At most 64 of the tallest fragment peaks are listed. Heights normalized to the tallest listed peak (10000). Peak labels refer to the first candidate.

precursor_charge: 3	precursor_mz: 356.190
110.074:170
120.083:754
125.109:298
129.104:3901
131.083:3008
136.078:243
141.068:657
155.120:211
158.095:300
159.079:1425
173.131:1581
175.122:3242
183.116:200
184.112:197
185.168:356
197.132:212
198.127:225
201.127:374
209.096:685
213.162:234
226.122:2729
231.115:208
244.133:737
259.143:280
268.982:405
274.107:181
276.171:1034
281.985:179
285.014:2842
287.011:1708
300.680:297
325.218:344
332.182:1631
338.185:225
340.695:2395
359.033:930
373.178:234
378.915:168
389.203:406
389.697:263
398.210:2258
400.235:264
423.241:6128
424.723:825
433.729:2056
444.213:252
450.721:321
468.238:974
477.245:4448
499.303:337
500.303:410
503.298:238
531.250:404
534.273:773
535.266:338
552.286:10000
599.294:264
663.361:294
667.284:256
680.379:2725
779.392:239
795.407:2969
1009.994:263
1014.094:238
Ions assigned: 175.122: y1; 276.171: y2; 423.241: y3; 552.286: y4; 680.379: y5; 340.695: y5^2; 795.407: y6; 398.210: y6^2; 433.729: y7^2; 477.245: y8^2; 201.127: b2; 158.095: y1-NH3; 259.143: y2-NH3; 534.273: y4-H2O; 663.361: y5-NH3; 332.182: y5-NH3^2; 389.203: y6-H2O^2; 389.697: y6-NH3^2; 424.723: y7-H2O^2; 468.238: y8-H2O^2; 183.116: b2-H2O; 173.131: a2; 131.083: int(SA-CO); 141.068: int(SA-H2O); 159.079: int(SA); 244.133: int(DK); 274.107: int(SAD); 373.178: int(DKE); 444.213: int(ADKE); 120.083: imm(F)
Hits:
1. LSADKEFTR, 99%
Chemical formula: C46H75N13O16
Intensity explained: 72%
Bond coverage: 8 of 8
Observed mass: 1065.548 Da
Order taken from the database: none

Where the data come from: This one is from Homo sapiens. Fragmentation method: HCD.